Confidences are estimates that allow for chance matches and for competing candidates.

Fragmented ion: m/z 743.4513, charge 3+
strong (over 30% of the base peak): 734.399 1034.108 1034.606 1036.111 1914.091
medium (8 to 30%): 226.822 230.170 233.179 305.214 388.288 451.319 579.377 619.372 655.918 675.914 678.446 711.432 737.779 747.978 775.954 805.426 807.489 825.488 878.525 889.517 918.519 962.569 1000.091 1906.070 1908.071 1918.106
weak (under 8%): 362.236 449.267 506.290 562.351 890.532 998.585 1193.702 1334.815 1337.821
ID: [TMTpro]-GSGIDALK[TMTpro]AEVQK[TMTpro]
Estimated probability: 0.99
PTMs: a TMTpro tag on the N-terminus, a TMTpro tag on K8 and a TMTpro tag on K13
Molecular formula: C80[13C]21H173N19[15N]6O29
Monoisotopic mass: 2227.3358 Da
Share of listed intensity explained: 44%
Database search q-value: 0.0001
Protein: Small ribosomal subunit protein uS3 (rpsC, Q6MJ20)
Residues: 81-93
Peak labels:
734.399  b5
775.954  b10(2+)
451.319  y1
878.525  y5
675.914  b8(2+)
747.978  y8(2+)
579.377  y2
678.446  y3
918.519  b7
807.489  y4
825.488  b11(2+)
305.214  intact tag
889.517  b12(2+)
711.432  b9(2+)
655.918  y6(2+)
737.779  parent-NH3(3+)
619.372  b4
362.236  b1
506.290  b3
562.351  y2-NH3
449.267  b2

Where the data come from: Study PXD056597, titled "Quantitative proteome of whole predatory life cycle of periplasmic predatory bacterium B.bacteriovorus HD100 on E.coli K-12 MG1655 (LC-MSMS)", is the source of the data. Source species: Bdellovibrio bacteriovorus HD100. Sample details: strain: HD100 and K-12 MG1655; material: cell pellet; genotype: wild type; medium: Ca/HEPES buffer. Protease for the digest: trypsin. Mass spectrometer: Orbitrap Fusion Lumos.